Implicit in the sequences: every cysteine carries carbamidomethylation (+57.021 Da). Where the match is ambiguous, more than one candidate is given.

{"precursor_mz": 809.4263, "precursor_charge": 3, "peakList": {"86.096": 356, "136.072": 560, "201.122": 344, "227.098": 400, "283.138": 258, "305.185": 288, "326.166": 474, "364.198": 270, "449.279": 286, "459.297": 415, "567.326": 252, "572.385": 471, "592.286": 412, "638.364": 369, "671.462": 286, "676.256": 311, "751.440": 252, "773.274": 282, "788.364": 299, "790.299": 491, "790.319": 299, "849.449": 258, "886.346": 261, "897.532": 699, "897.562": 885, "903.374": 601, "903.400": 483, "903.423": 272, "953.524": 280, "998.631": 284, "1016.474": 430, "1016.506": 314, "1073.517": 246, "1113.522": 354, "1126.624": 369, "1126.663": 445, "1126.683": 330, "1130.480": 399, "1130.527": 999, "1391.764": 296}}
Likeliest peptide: DPGENYNLLGGVAGATPEVLQALK
P(correct): 0.90
Other possibilities: n/a
PTMs: none
Precursor mass error: +3.4 ppm
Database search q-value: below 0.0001
Protein match: Arylsulfatase A (ARSA, P15289)
Protein positions: 434-457
Taxon: Homo sapiens
Observed mass: 2425.257 Da
Order not fixed by the main ion series: D1-Y6, V12-A13, G14-T16, P17-E18, Q21-K24
Ion assignments: 459.297 y4; 572.385 y5; 671.462 y6; 897.532 y8; 449.279 y8 2+; 1126.663 y11; 676.256 b6; 790.299 b7; 903.374 b8; 1016.474 b9; 1073.517 b10; 1130.527 b11; 773.274 b7-NH3; 886.346 b8-NH3; 86.096 imm. L/I

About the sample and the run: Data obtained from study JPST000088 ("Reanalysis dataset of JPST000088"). Species of origin: Homo sapiens. Protease for the digest: trypsin. The data come from TripleTOF 5600.